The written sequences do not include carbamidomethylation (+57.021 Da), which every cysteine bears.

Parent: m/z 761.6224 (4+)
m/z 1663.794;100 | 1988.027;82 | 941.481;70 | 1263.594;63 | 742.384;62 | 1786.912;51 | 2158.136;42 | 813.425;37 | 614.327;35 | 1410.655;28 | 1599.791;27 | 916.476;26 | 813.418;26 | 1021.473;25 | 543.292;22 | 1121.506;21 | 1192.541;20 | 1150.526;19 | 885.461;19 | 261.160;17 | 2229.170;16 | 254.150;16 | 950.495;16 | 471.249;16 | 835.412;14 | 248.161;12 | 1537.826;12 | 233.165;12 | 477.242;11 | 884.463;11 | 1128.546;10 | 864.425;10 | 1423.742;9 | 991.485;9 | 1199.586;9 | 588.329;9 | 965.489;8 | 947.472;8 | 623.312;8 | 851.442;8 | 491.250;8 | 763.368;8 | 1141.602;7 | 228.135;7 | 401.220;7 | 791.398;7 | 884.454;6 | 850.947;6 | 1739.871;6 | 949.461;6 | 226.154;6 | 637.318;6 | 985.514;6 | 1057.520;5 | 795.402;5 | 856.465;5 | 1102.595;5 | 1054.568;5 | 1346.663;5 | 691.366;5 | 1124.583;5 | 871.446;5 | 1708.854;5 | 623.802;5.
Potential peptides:
* VQSGIHGNATQTSVPGVFAAGDVM[+15.9949]DHIYR 0.90
Chemical formula: C131H203N39O43S | Error: -0.4 ppm | Bond coverage: 10 of 28
Assignments:
y4	588.33
y7	949.46
y9	1121.51
y10	1192.54
y11	1263.59
y12	1410.66
y15	1663.79
b2	228.14
b9	864.43
b10	965.49
y7-CH4SO	885.46
y10-CH4SO	1128.55
y11-CH4SO	1199.59
y15-CH4SO	1599.79
b10-H2O	947.47
internal VPG	254.15
internal PGVF	401.22
internal PGVFAA	543.29

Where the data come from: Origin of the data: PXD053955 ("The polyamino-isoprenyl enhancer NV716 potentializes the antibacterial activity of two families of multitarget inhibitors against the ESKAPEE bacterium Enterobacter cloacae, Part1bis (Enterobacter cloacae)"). Sampled organism(s): Enterobacter cloacae. Conditions of this sample: strain: ATCC 23355; material: cell lysate; extract: streptavidin enrichment of click-labelled proteins. The proteins were cleaved with trypsin. Data acquired on Q Exactive Plus. Fragment peaks have been charge-reduced to 1+ wherever their charge could be determined.